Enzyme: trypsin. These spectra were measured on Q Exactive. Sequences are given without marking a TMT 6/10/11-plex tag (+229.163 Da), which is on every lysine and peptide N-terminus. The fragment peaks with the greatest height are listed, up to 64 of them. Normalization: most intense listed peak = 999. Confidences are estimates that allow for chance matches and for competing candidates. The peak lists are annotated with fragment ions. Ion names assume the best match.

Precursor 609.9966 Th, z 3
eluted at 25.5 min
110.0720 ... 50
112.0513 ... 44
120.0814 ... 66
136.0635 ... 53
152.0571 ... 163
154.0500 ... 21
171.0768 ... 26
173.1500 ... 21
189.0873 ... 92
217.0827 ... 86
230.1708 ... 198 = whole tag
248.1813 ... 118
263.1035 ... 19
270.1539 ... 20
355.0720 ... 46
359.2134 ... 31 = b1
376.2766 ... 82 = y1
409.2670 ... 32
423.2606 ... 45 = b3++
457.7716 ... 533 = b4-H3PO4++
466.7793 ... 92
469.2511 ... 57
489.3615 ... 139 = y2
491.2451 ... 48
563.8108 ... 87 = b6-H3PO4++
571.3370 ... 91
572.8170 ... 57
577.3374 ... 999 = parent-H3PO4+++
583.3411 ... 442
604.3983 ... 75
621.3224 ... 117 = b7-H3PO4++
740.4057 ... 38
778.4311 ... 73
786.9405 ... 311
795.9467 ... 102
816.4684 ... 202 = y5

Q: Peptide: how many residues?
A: 9 residues in total.

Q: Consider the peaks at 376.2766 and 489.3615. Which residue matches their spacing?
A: The gap amounts to 113.0849; the matching residue is leucine or isoleucine (L/I) at residue mass 113.0841.

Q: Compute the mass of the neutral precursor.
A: (m/z − 1.00728) × 3 = 1826.968 Da.

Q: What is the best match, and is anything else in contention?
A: EEKS(+79.97)PDDLK [0.99]